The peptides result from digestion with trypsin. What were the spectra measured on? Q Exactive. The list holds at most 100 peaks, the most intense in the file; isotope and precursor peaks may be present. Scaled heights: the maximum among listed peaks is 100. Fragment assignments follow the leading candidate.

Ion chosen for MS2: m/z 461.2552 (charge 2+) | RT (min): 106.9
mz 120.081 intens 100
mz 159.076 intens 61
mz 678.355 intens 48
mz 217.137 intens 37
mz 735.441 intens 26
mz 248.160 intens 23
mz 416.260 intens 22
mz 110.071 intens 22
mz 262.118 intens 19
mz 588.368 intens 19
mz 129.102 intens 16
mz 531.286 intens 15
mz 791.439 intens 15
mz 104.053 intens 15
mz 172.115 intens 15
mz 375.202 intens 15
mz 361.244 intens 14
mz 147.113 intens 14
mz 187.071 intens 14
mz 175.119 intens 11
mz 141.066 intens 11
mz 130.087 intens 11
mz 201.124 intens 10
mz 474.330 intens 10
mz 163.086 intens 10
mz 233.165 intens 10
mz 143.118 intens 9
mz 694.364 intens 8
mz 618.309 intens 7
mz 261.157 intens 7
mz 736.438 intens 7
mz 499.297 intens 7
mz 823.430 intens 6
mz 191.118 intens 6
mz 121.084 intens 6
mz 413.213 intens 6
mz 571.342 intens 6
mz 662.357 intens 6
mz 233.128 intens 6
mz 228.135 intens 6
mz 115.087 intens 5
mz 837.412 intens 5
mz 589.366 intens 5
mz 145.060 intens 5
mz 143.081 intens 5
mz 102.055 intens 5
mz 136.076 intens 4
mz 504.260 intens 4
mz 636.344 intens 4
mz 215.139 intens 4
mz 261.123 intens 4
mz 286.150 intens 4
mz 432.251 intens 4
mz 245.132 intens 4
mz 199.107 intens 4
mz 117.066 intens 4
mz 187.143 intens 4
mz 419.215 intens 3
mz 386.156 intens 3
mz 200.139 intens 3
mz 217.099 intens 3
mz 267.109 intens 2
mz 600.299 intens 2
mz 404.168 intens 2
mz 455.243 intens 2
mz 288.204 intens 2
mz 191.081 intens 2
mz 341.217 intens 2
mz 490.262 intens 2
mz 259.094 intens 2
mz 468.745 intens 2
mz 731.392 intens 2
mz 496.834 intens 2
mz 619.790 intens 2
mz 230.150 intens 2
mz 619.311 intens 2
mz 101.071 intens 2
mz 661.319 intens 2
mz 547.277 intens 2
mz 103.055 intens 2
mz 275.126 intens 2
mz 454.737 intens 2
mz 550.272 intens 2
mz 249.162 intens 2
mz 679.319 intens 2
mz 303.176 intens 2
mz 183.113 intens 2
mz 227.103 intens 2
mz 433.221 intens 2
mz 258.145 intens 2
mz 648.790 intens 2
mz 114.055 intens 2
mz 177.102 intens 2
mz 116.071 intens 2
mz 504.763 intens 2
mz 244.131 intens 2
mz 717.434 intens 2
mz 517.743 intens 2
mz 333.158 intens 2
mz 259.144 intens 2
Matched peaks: 120.081 imm. F, 121.084 imm. F+i, 129.102 y1-H2O, 130.087 y1-NH3, 147.113 y1, 159.076 a2, 187.071 b2, 230.150 y2-H2O, 248.160 y2, 249.162 y2+i, 341.217 internal NLL, 361.244 y3, 375.202 internal FNL, 474.330 y4, 571.342 y5-NH3, 588.368 y5, 589.366 y5+i, 717.434 y6-H2O, 735.441 y6, 736.438 y6+i
Possible identities: {"DAFNLLTK": 0.99}
PTMs: none | Chemical formula: C42H68N10O13 | Calculated monoisotopic mass: 920.4967 Da | Precursor error: -1.0 ppm | Bond coverage: 6 of 7 | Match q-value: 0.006 | Residues the ladder does not order: D1-A2
Likely co-fragmented peptide: MLFDIQR/2 at m/z 461.74, with 175.119 y1, 245.132 b2, 303.176 y2, 416.260 y3, 531.286 y4, 678.355 y5, 791.439 y6